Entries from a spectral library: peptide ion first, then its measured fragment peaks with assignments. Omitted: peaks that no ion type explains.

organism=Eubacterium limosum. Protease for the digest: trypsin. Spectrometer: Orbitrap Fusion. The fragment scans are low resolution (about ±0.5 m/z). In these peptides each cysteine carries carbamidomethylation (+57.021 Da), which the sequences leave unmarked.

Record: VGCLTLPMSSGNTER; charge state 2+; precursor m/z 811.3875
- 1193.71 = 76 (y11 M+1)
- 1192.68 = 99 (y11)
- 1092.57 = 77 (y10 M+1)
- 1091.53 = 125 (y10)
- 979.45 = 488 (y9 M+1)
- 978.45 = 1000 (y9)
- 960.45 = 26 (y9-H2O)
- 872.50 = 25 (b8)
- 802.68 = 104 (p-H2O++)
- 751.54 = 16 (y7 M+1)
- 750.41 = 36 (y7)
- 664.43 = 18 (y6 M+1)
- 663.37 = 44 (y6)
- 645.49 = 92 (b6 M+1)
- 644.39 = 248 (b6)
- 627.48 = 85 (b6-H2O M+1)
- 626.37 = 267 (b6-H2O)
- 616.35 = 30 (a6)
- 576.40 = 40 (y5)
- 531.28 = 21 (b5)
- 513.22 = 76 (b5-H2O)
- 430.24 = 19 (b4)
Reliability: 99%

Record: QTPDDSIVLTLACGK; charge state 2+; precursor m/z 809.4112
- 1389.78 = 101 (y13 M+1)
- 1388.74 = 276 (y13)
- 1237.65 = 47 (b12-NH3)
- 1061.67 = 95 (y10)
- 974.55 = 46 (y9)
- 952.66 = 57 (b9-NH3)
- 861.56 = 170 (y8)
- 839.49 = 97 (b8-NH3)
- 800.67 = 1000 (p-H2O++)
- 763.53 = 68 (y7 M+1)
- 762.55 = 198 (y7)
- 694.99 = 262 (y13++)
- 650.38 = 48 (y6 M+1)
- 649.44 = 188 (y6)
- 627.35 = 59 (b6-NH3)
- 548.42 = 181 (y5)
- 540.32 = 61 (b5-NH3)
- 539.37 = 49 (b5-H2O)
- 435.24 = 97 (y4)
- 364.15 = 78 (y3)
Reliability: 99%